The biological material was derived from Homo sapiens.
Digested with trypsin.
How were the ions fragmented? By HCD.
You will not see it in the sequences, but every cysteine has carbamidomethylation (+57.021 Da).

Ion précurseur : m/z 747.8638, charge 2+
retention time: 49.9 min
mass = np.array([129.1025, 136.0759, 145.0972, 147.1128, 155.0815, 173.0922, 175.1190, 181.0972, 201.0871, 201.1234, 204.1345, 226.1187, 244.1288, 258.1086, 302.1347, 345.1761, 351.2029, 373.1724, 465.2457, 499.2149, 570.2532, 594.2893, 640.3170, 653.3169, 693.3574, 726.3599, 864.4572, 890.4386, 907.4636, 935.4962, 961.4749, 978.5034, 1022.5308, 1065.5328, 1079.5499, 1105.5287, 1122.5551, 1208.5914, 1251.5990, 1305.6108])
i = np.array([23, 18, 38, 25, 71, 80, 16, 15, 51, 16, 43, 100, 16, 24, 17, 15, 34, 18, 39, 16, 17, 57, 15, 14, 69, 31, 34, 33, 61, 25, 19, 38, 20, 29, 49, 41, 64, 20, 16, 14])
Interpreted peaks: 129.1025 y1-H2O, 145.0972 a2, 147.1128 y1, 155.0815 b2-H2O, 173.0922 b2, 201.0871 internal AE, 204.1345 y2, 226.1187 b3-H2O, 244.1288 b3, 258.1086 internal AEG, 302.1347 internal TAE, 345.1761 a4, 351.2029 y3, 373.1724 b4, 465.2457 y4, 499.2149 b6-H2O, 570.2532 b7-H2O, 594.2893 y5, 693.3574 y6, 890.4386 y8-NH3, 907.4636 y8, 961.4749 y9-NH3, 978.5034 y9, 1065.5328 y10, 1105.5287 y11-NH3, 1122.5551 y11, 1251.5990 y12, 1305.6108 y13-NH3
Call: ATAEGSAGR(cit)VENFGK - 0.99
PTMs: citrullination on R9
Elemental formula: C62H99N19O24
Mass error: +1.3 ppm
Backbone bonds with an ion: 12 of 14
Measured neutral mass: 1493.713 Da
Order taken from the database: A1-T2, G8-R9